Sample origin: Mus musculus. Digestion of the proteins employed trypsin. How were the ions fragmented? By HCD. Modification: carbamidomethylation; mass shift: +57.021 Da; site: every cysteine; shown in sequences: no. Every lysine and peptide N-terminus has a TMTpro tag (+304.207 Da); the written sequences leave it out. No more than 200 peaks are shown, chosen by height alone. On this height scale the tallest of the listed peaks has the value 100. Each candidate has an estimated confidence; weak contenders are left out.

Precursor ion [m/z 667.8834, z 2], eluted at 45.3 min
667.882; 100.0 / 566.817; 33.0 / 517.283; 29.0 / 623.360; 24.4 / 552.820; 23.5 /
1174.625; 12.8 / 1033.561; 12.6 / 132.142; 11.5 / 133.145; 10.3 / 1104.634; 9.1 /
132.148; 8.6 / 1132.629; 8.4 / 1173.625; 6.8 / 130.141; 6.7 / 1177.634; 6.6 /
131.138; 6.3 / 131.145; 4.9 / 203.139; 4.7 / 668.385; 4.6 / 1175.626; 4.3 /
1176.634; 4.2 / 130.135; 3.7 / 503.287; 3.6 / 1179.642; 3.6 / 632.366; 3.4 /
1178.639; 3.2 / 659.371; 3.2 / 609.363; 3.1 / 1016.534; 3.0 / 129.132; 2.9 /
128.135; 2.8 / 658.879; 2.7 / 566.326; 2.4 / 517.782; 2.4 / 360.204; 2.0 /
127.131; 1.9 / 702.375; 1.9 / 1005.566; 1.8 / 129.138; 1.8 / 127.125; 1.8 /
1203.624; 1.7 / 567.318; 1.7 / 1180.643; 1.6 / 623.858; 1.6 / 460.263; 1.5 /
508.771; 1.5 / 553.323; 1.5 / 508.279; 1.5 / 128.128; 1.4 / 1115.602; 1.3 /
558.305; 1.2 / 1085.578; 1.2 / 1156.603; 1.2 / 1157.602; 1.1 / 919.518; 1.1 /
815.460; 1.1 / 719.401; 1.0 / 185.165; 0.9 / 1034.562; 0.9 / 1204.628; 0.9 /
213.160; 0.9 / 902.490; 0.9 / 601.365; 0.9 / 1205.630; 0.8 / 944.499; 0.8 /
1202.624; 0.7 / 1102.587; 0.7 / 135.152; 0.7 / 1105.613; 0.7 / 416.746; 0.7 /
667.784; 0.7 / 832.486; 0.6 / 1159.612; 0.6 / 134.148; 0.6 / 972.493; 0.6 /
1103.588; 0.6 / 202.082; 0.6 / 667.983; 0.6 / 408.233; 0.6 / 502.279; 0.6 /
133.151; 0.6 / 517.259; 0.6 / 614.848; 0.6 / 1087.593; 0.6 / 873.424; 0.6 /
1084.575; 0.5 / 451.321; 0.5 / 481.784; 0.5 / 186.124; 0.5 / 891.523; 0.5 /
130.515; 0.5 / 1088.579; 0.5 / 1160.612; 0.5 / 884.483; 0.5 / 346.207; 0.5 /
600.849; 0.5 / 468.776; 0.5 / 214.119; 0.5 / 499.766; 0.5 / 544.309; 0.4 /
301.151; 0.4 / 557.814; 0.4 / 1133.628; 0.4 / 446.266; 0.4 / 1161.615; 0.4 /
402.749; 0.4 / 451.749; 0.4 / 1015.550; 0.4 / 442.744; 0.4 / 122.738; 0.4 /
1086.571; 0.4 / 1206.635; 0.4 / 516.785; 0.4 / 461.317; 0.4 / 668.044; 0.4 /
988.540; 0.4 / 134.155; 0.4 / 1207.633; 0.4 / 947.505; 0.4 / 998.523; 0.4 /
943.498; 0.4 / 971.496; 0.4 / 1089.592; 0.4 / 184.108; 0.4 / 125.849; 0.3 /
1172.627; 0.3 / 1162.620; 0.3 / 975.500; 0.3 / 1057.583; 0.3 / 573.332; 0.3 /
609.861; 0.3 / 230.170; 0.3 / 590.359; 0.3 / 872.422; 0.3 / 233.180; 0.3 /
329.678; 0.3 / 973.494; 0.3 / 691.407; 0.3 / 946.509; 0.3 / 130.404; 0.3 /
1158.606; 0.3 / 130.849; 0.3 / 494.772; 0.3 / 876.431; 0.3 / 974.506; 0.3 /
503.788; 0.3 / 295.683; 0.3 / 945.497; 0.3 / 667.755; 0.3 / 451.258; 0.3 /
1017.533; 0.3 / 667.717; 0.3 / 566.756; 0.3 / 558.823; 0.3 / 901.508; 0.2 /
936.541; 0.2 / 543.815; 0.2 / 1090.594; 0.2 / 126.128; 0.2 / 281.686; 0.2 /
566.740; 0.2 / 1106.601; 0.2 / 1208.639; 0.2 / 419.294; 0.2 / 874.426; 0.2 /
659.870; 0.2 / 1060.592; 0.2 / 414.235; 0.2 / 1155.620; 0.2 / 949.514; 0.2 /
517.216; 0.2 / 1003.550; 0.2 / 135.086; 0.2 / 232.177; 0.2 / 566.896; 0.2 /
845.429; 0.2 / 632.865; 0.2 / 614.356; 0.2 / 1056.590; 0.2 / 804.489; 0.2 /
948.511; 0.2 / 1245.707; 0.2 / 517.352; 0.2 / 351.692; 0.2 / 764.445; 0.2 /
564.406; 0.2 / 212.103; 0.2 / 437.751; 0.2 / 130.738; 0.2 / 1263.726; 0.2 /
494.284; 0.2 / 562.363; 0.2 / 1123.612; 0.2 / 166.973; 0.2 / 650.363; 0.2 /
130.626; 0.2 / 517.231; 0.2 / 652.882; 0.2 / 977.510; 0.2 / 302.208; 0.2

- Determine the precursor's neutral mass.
  The expression (m/z − 1.00728) × 2 evaluates to 1333.752 Da.

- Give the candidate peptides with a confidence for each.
    REELSNVLA, probability 99%

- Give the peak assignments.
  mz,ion
126.128,reporter
127.125,reporter
127.131,reporter
128.128,reporter
128.135,reporter
129.132,reporter
129.138,reporter
130.135,reporter
130.141,reporter
131.138,reporter
131.145,reporter
132.142,reporter
132.148,reporter
133.145,reporter
133.151,reporter
134.148,reporter
134.155,reporter
135.152,reporter
185.165,VL-28 internal
186.124,NV-28 internal
202.082,SN internal
203.139,y2
213.160,VL internal
214.119,NV internal
301.151,SNV internal
302.208,y3
408.233,b4-17^2+
414.235,LSNV internal
416.746,b4^2+
451.258,b5-18^2+
451.749,b5-17^2+
460.263,b5^2+
461.317,b1
503.287,y5
508.279,b6-18^2+
508.771,b6-17^2+
517.283,b6^2+
517.782,b6^2+ isotope
557.814,b7-18^2+
558.305,b7-17^2+
562.363,a2
566.817,b7^2+
567.318,b7^2+ isotope
573.332,b2-17
590.359,b2
614.356,b8-18^2+
614.848,b8-17^2+
623.360,b8^2+
623.858,b8^2+ isotope
658.879,parent-18^2+
659.371,parent-17^2+
659.870,parent-17^2+ isotope
667.882,parent^2+
668.385,parent^2+ isotope
691.407,a3
702.375,b3-17
719.401,b3
804.489,a4
815.460,b4-17
832.486,b4
891.523,a5
901.508,b5-18
902.490,b5-17
919.518,b5
1005.566,a6
1015.550,b6-18
1016.534,b6-17
1017.533,b6-17 isotope
1033.561,b6
1034.562,b6 isotope
1104.634,a7
1115.602,b7-17
1132.629,b7
1133.628,b7 isotope
1245.707,b8

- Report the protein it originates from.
  Large ribosomal subunit protein eL36 (Rpl36, P47964), residues 87 to 95.

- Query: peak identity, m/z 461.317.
  Ion b1 is the peak at m/z 461.317: the first residue (R), charge 1+.

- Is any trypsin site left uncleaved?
  Cleavage did not occur after R1; the total is 1.